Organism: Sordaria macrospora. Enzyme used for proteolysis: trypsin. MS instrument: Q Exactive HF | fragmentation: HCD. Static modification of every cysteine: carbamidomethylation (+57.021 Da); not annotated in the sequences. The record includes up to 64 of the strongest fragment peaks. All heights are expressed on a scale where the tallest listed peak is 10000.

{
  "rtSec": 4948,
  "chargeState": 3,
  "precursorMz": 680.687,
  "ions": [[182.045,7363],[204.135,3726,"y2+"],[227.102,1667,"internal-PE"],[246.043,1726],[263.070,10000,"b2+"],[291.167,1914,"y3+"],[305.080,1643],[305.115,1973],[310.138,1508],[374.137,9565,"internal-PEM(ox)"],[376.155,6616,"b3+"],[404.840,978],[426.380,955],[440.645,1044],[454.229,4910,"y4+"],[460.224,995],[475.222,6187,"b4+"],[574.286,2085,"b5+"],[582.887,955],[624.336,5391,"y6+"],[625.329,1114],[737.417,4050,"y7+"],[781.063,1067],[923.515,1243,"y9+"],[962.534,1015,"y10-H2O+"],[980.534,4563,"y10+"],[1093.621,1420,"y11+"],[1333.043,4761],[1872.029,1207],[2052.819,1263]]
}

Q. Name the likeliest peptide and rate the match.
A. DM(ox)IVVPEM(ox)IGSVIGIYSGK
Match probability: 0.99
Close rivals: none

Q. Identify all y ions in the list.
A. y2, y3, y4, y6, y7, y9, y10 and y11.